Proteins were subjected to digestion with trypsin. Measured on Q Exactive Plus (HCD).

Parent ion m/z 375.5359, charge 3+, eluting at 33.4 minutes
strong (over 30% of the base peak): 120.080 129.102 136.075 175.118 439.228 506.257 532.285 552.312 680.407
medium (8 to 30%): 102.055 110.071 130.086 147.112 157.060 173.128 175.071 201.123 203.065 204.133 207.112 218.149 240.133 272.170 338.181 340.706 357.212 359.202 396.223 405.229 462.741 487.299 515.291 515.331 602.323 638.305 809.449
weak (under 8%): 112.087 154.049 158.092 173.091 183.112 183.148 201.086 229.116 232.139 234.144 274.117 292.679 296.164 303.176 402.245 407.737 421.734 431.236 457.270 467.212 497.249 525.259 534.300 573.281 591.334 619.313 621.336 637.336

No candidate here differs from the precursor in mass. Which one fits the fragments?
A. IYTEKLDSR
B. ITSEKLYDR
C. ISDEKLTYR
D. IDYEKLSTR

C, sequence ISDEKLTYR. Count of matched b and y ions: 2 for A, 2 for B, 12 for C and 3 for D.

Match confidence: firm
Peak identities:
ion	m/z
y1	175.118
y2	338.181
y3	439.228
y4	552.312
y5	680.407
y5(2+)	340.706
y6	809.449
y6(2+)	405.229
y7(2+)	462.741
y8(2+)	506.257
b2	201.123
b5	573.281
y1-NH3	158.092
y4-H2O	534.300
y6-H2O(2+)	396.223
y8-H2O(2+)	497.249
b2-H2O	183.112
a2	173.128
int SD-CO	175.071
int SD	203.065
imm E	102.055
imm R-NH3	112.087
imm Y	136.075